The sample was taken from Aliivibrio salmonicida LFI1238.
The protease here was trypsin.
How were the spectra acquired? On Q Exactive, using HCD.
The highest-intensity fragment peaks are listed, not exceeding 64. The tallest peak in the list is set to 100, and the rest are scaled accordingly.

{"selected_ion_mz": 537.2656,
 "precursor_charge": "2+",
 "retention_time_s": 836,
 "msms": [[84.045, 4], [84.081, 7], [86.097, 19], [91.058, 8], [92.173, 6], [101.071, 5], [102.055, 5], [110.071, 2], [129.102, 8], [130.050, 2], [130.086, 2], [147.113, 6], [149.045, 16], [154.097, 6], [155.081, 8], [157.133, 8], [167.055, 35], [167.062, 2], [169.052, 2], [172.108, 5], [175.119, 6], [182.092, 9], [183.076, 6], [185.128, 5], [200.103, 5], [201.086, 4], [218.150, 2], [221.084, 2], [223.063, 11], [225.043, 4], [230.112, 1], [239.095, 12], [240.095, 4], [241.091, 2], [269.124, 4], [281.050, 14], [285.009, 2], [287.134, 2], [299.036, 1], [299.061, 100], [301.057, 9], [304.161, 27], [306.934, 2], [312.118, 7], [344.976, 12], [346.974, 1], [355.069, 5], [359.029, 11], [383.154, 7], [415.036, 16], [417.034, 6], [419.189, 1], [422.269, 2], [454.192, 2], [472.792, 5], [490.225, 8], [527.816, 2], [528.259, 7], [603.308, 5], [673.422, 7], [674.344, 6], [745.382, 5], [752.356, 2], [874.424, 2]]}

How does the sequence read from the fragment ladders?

The precursor appears at m/z 537.2656 with charge 2+; its neutral mass is 1072.517 Da.

The y-ion series, read from the C-terminus, with a start of 19.018 (water plus a proton):
y1 175.119: +156.101 = R
y2 304.161: +129.042 = E
y3 419.189: +115.028 = D
y4 490.225: +71.036 = A
y5 603.308: +113.083 = L/I
y6 674.344: +71.036 = A
y7 745.382: +71.038 = A
y8 874.424: +129.042 = E
Gap between the last y ion and the whole peptide (MH+): 199.10 = a gap that could be A + Q

Partial sequence: [199.10]EAALADER. Leu and Ile weigh the same, so both are written L.

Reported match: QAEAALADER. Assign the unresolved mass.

199.10 Da is QA, whose residues add up to 199.096.
Total: 1072.515 Da calculated, 1072.517 Da from the precursor.

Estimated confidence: secure, 99%
Assigned peaks: imm E-H2O (84.045), imm L/I (86.097), a1 (101.071), imm E (102.055), a2 (172.108), y1 (175.119), b2-H2O (182.092), b2-NH3 (183.076), b2 (200.103), y2-NH3 (287.134), y2 (304.161), b3-NH3 (312.118), b4-NH3 (383.154), y3 (419.189), b5-NH3 (454.192), y4 (490.225), precursor-H2O++ (528.259), y5 (603.308), y6 (674.344), y7 (745.382), b8-H2O (752.356), y8 (874.424)